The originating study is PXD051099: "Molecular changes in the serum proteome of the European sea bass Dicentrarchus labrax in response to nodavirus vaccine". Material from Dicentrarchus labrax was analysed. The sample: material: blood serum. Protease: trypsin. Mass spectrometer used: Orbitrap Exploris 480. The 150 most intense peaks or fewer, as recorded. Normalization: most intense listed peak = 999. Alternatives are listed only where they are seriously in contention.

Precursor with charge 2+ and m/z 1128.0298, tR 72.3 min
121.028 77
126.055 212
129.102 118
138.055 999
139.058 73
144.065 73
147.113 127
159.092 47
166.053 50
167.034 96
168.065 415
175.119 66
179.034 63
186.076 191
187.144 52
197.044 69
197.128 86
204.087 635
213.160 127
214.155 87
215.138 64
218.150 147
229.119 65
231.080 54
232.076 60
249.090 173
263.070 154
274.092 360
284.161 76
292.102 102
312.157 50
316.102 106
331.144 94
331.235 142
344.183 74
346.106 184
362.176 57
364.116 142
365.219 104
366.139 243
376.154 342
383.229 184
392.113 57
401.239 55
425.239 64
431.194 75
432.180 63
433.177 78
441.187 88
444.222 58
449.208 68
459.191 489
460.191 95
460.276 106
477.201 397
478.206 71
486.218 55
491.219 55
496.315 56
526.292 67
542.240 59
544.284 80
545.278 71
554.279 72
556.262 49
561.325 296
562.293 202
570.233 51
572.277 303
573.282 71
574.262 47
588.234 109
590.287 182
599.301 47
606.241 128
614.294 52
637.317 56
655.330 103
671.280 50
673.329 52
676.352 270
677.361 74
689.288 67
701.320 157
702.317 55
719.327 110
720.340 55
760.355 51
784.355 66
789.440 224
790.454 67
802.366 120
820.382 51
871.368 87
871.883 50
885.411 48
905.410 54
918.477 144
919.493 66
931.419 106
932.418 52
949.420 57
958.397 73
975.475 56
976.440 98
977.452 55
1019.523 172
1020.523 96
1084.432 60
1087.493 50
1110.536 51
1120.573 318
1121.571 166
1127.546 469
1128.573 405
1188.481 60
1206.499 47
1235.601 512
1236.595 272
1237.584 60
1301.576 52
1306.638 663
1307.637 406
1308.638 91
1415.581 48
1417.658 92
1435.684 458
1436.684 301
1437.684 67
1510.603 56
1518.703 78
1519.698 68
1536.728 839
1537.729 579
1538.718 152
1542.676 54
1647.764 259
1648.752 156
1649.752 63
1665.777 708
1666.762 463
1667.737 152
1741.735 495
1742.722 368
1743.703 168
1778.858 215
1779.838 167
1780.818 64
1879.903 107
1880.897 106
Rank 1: LDM(ox)TLETEADTTELDTELAK, 0.99
Modifications: oxidation on M3
Formula: C93H155N21O41S
Calculated monoisotopic mass: 2254.0410 Da
Explained intensity: 52%
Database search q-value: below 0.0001
Source protein: Inter-alpha-trypsin inhibitor heavy chain 2 (itih2, A0A8C4NZU9)
Location: 559-578
Organism: Dicentrarchus labrax
Stretches of unproven order: L1-D2
Labelled peaks: 147.113 = y1; 218.150 = y2; 331.235 = y3; 460.276 = y4; 561.325 = y5; 676.352 = y6; 789.440 = y7; 918.477 = y8; 1019.523 = y9; 1120.573 = y10; 1235.601 = y11; 1306.638 = y12; 1435.684 = y13; 1536.728 = y14; 1665.777 = y15; 1778.858 = y16; 1879.903 = y17; 229.119 = b2; 376.154 = b3; 477.201 = b4; 590.287 = b5; 719.327 = b6; 820.382 = b7; 949.420 = b8; 129.102 = y1-H2O; 1417.658 = y13-H2O; 760.355 = y14-NH3++; 1647.764 = y15-H2O; 312.157 = b3-CH4SO; 459.191 = b4-H2O; 572.277 = b5-H2O; 655.330 = b6-CH4SO; 701.320 = b6-H2O; 802.366 = b7-H2O; 449.208 = a4; 562.293 = a5; 187.144 = int(TL-CO); 197.128 = int(TL-H2O); 215.138 = int(TL); 231.080 = int(M(ox)T-H2O); 249.090 = int(M(ox)T); 263.070 = int(DM(ox)); 344.183 = int(TLE); 346.106 = int(DM(ox)T-H2O); 362.176 = int(M(ox)TL); 364.116 = int(DM(ox)T); 491.219 = int(M(ox)TLE); 460.191 = b4-H2O M+1; 478.206 = b4 M+1; 573.282 = b5-H2O M+1; 677.361 = y6 M+1; 702.317 = b6-H2O M+1; 1020.523 = y9 M+1; 1121.571 = y10 M+1; 1236.595 = y11 M+1; 1307.637 = y12 M+1; 1308.638 = y12 M+2; 1436.684 = y13 M+1; 1437.684 = y13 M+2; 1537.729 = y14 M+1; 1880.897 = y17 M+1